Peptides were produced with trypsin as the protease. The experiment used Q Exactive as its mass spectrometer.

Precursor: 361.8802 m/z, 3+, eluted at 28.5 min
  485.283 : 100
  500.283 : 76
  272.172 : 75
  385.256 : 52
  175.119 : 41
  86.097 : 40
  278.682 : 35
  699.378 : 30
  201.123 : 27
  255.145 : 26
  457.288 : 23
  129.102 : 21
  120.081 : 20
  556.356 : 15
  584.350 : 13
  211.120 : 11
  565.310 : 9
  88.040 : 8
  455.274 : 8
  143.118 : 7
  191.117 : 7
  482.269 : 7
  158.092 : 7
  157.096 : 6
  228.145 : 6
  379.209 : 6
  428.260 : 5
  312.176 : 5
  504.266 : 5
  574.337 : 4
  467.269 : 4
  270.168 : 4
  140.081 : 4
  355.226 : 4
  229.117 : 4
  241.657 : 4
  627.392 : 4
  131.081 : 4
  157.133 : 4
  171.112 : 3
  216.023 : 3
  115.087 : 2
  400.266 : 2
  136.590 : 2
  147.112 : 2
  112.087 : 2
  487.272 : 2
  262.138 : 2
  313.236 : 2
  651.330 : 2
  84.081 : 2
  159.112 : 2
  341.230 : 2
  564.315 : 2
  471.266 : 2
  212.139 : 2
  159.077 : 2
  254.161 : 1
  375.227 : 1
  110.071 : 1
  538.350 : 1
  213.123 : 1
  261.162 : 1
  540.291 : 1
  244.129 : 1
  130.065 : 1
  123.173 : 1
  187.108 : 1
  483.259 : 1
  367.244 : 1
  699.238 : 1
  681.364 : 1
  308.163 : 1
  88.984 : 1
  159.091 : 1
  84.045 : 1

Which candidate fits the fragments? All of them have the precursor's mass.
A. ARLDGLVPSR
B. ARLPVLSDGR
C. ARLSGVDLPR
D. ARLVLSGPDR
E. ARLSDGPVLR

Answer C: ARLSGVDLPR. Matched b and y fragment ions: 3 for A, 3 for B, 11 for C, 3 for D and 4 for E.

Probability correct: 0.99
Ion assignments: 175.119 -> y1+; 272.172 -> y2+; 136.590 -> y2++; 385.256 -> y3+; 500.283 -> y4+; 228.145 -> b2+; 341.230 -> b3+; 428.260 -> b4+; 485.283 -> b5+; 584.350 -> b6+; 699.378 -> b7+; 158.092 -> y1-NH3+; 254.161 -> y2-H2O+; 255.145 -> y2-NH3+; 367.244 -> y3-H2O+; 482.269 -> y4-H2O+; 483.259 -> y4-NH3+; 211.120 -> b2-NH3+; 467.269 -> b5-H2O+; 681.364 -> b7-H2O+; 313.236 -> a3+; 400.266 -> a4+; 457.288 -> a5+; 556.356 -> a6+; 129.102 -> internal GV-CO; 157.096 -> internal GV; 201.123 -> internal LS; 229.117 -> internal DL; 244.129 -> internal SGV; 86.097 -> immonium L/I; 88.040 -> immonium D; 112.087 -> immonium R-NH3